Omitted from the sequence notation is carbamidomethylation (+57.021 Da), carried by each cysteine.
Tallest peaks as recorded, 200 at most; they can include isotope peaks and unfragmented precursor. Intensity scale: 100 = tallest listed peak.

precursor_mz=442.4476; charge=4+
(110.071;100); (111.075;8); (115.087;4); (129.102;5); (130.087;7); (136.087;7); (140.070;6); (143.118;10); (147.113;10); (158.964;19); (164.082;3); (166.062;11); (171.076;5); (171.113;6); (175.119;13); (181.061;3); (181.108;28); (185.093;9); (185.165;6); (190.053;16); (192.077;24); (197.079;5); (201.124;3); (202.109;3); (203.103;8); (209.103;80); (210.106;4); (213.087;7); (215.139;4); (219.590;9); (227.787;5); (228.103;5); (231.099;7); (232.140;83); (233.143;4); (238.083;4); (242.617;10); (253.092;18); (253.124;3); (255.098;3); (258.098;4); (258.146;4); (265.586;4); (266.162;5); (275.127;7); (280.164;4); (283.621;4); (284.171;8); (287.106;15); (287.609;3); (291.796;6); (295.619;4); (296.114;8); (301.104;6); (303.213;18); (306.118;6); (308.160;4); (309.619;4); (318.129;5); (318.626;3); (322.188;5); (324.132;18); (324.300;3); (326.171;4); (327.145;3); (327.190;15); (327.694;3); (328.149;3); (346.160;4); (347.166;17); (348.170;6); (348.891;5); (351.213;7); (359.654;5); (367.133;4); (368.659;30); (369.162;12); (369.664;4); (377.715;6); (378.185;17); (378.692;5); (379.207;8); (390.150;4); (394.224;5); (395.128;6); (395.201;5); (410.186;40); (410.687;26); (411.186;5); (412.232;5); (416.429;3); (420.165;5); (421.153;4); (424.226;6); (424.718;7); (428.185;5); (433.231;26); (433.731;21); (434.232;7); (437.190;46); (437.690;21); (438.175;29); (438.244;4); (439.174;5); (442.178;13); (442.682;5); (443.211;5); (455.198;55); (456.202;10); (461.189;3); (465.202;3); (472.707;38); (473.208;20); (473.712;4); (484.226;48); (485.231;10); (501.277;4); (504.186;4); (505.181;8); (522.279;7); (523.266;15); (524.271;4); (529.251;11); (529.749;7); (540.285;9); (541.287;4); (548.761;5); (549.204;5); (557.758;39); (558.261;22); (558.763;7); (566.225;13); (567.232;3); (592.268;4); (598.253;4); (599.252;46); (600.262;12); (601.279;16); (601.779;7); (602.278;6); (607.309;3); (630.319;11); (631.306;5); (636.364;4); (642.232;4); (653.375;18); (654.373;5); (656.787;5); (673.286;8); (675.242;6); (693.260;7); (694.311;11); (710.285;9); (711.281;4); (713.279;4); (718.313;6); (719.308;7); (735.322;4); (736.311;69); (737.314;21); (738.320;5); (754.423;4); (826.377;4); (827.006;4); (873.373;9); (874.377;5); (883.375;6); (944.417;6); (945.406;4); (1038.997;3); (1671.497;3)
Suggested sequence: AHDNQSGLAHHN[+0.9840]HDGR
Posterior probability: 99%
Other contenders: n/a
Intensity explained: 58%
Peak annotations:
- 110.071: immonium H
- 111.075: immonium H M+1
- 143.118: int(GL-28)
- 171.113: int(GL)
- 175.119: y1
- 181.108: a2
- 209.103: b2
- 210.106: b2 M+1
- 219.590: b4^2
- 232.140: y2
- 233.143: y2 M+1
- 242.617: y4^2
- 253.092: int(HD)
- 258.146: int(SGL)
- 275.127: int(HH)
- 283.621: b5^2
- 291.796: y7^3
- 306.118: b3-18
- 318.129: b6-18^2
- 318.626: b6-17^2
- 322.188: int(LAH)
- 324.132: b3
- 346.160: int(AHH)
- 347.166: y3
- 348.170: y3 M+1
- 359.654: y6-18^2
- 368.659: y6^2
- 369.162: y6^2 M+1
- 369.664: y6^2 M+2
- 379.207: int(GLAH)
- 390.150: int(HHN[+0.9840])
- 420.165: b4-18
- 421.153: b4-17
- 428.185: y7-18^2
- 437.190: y7^2
- 437.690: y7^2 M+1
- 438.175: b4
- 439.174: b4 M+1
- 461.189: int(AHHN[+0.9840])
- 472.707: y8^2
- 473.208: y8^2 M+1
- 473.712: y8^2 M+2
- 484.226: y4
- 485.231: y4 M+1
- 505.181: int(HN[+0.9840]HD)
- 529.251: y9^2
- 529.749: y9^2 M+1
- 548.761: y10-18^2
- 549.204: b5-17
- 557.758: y10^2
- 558.261: y10^2 M+1
- 558.763: y10^2 M+2
- 566.225: b5
- 567.232: b5 M+1
- 592.268: y11-18^2
- 599.252: y5
- 601.279: y11^2
- 601.779: y11^2 M+1
- 602.278: y11^2 M+2
- 656.787: y12-17^2
- 693.260: b7-17
- 710.285: b7
- 736.311: y6
- 737.314: y6 M+1
- 738.320: y6 M+2
- 873.373: y7
- 874.377: y7 M+1
- 944.417: y8

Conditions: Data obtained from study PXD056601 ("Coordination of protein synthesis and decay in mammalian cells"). The sample material stems from Mus musculus. Proteins were digested with trypsin. The mass spectrometer used was Orbitrap Exploris 480, with HCD as the fragmentation method.